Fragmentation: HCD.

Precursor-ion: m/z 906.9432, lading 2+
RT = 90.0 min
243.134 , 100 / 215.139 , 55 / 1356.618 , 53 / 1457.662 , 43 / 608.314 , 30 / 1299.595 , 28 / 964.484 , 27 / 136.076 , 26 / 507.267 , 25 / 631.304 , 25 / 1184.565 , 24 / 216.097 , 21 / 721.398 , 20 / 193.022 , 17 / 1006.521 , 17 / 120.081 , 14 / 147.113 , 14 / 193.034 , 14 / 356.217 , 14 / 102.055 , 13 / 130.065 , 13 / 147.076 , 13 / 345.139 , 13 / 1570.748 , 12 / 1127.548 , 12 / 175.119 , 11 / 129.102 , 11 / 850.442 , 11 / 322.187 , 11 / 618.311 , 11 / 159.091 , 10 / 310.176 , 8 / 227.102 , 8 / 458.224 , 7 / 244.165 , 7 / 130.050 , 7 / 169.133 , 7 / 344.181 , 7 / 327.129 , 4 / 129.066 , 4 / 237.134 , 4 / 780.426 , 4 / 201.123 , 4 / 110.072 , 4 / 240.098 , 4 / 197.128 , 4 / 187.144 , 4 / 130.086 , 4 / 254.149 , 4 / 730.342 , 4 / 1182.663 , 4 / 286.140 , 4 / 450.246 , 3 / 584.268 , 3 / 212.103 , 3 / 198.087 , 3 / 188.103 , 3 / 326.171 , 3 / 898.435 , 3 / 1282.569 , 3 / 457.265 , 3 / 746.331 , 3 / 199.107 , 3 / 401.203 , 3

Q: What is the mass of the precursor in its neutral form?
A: The value is 1811.872 Da, the product of (m/z − 1.00728) and 2.

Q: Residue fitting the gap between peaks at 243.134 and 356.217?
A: They sit 113.083 apart, and that matches leucine or isoleucine (L/I) (residue mass 113.084).

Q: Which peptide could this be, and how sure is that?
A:
1. IELTGN(+0.98)GYNELTGQFR, 0.99

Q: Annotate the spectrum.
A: 102.055 E immonium, 120.081 F immonium, 136.076 Y immonium, 175.119 y1, 215.139 a2, 243.134 b2, 322.187 y2, 326.171 internal ELT-H2O, 344.181 internal ELT, 356.217 b3, 401.203 internal ELTG, 450.246 y3, 457.265 b4, 458.224 internal NELT, 507.267 y4, 608.314 y5, 721.398 y6, 850.442 y7, 898.435 precursor-NH3^2, 964.484 y8, 1127.548 y9, 1184.565 y10, 1282.569 y11-NH3, 1299.595 y11, 1356.618 y12, 1457.662 y13, 1570.748 y14

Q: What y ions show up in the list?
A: y1, y2, y3, y4, y5, y6, y7, y8, y9, y10, y11, y12, y13 and y14.

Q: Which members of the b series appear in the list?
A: b2, b3 and b4.

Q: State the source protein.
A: Complement component C7 (C7, P10643), residues 137 to 152.

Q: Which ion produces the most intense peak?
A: The signal at m/z 243.134 corresponds to b2, namely the first 2 residues (IE), charge 1+.